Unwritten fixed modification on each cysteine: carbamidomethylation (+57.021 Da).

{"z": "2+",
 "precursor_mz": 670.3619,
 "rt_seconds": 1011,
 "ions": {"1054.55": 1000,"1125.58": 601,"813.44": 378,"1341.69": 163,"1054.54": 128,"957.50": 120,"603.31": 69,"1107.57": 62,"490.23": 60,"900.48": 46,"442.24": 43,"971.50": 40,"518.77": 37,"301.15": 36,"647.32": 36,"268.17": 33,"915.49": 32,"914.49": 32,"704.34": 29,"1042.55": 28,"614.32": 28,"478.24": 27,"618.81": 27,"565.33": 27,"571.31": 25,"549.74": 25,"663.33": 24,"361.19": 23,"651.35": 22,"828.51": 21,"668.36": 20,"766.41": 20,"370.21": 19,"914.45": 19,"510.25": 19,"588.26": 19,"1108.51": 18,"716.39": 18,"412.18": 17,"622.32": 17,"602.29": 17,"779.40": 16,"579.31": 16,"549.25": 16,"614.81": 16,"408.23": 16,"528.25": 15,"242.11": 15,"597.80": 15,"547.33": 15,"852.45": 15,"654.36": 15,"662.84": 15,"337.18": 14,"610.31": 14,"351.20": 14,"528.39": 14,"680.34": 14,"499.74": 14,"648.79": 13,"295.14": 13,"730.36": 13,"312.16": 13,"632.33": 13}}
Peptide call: LTAPGSPLLEADR
P(correct): 0.99
Formula: C58H98N16O20
Error: -3.8 ppm
Intensity explained: 65%
Organism: Akkermansia muciniphila
Fragment matches:
361.19,y3
490.23,y4
603.31,y5
716.39,y6
813.44,y7
900.48,y8
957.50,y9
1054.55,y10
1125.58,y11
518.77,y10-H2O^2
1107.57,y11-H2O
242.11,int. PGS
565.33,int. PGSPLL

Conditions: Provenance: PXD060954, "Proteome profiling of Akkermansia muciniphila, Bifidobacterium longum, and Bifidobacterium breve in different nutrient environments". Source organism: Akkermansia muciniphila ATCC BAA-835. Sample conditions: strain: ATCC BAA-835; treatment: monoculture; medium: BHI base medium; material: cell pellet; time: 24 h. Proteolysis was carried out with trypsin. Tandem mass spectra were obtained on timsTOF Pro.